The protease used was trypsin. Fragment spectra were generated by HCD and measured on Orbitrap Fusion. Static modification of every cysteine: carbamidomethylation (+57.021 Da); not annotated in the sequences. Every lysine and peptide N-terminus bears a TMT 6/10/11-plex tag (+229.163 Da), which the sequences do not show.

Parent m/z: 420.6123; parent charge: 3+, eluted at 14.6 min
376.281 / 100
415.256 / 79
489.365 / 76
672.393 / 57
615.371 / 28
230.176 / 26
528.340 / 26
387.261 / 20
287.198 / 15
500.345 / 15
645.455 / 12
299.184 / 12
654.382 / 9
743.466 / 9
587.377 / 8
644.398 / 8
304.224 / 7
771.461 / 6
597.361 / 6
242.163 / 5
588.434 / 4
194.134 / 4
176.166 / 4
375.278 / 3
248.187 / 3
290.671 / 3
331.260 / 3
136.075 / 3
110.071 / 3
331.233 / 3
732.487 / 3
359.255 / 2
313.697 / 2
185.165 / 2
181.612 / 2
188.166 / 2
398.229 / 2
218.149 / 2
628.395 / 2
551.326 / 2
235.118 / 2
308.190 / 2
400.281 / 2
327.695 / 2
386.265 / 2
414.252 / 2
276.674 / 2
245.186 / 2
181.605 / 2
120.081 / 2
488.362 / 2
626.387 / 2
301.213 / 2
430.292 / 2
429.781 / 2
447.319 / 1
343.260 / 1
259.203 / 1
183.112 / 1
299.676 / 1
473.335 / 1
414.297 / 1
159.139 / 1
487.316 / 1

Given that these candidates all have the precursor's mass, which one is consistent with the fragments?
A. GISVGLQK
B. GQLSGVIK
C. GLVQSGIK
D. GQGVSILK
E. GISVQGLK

B; GQLSGVIK. Looking at matched b and y ions, we get 4 for A, 12 for B, 6 for C, 6 for D and 7 for E.

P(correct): 99%
Peaks accounted for: 245.186 (y2++) | 259.203 (a1) | 287.198 (b1) | 359.255 (y1-NH3) | 376.281 (y1) | 387.261 (a2) | 398.229 (b2-NH3) | 415.256 (b2) | 487.316 (y7++) | 489.365 (y2) | 500.345 (a3) | 528.340 (b3) | 587.377 (a4) | 588.434 (y3) | 597.361 (b4-H2O) | 615.371 (b4) | 644.398 (a5) | 645.455 (y4) | 654.382 (b5-H2O) | 672.393 (b5) | 732.487 (y5) | 743.466 (a6) | 771.461 (b6)